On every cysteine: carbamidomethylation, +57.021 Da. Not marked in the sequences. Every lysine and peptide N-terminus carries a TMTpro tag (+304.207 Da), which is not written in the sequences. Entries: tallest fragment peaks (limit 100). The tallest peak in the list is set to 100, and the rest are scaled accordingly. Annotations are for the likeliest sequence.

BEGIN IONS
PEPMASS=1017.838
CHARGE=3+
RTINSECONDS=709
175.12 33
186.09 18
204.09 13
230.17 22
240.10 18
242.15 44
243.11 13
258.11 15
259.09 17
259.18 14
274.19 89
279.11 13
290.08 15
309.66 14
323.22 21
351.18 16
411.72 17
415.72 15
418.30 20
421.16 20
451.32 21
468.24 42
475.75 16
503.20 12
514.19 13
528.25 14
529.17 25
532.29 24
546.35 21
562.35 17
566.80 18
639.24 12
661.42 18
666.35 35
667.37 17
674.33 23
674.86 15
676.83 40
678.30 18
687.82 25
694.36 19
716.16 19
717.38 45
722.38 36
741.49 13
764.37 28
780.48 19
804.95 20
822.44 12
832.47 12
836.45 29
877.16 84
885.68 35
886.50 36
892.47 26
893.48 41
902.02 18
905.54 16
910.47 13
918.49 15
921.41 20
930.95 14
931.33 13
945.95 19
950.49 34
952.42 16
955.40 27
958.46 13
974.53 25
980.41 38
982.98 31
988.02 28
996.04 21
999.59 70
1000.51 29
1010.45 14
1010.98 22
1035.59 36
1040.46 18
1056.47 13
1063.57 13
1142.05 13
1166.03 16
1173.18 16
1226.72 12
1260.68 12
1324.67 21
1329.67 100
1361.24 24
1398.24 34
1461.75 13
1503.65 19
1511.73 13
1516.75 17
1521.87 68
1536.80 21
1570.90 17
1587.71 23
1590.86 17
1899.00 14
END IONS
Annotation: 175.12 (y1 +R) | 274.19 (y2 +V) | 717.38 (y6) | 1329.67 (y12) | 418.30 (b1 +L) | 546.35 (b2 +Q) | 822.44 (b4 +M[Oxidation]E) | 893.48 (b5 +A) | 950.49 (b6 +G) | 1063.57 (b7 +L) | 886.50 (b6-CH4SO) | 1035.59 (a7)
ID: LQM[Oxidation]EAGLCEEQLNQADALLQSDVR
Est. probability: 0.90
Share of listed intensity explained: 20%

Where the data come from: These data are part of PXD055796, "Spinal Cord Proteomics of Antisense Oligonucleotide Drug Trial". The sample is from Homo sapiens. Sample details: run type: fraction series; material: spinal cord tissue; extract: high-pH reversed-phase peptide fraction; fraction: 56. Peptides were generated by digestion with trypsin. Acquisition details: instrument Orbitrap Astral, fragmentation HCD.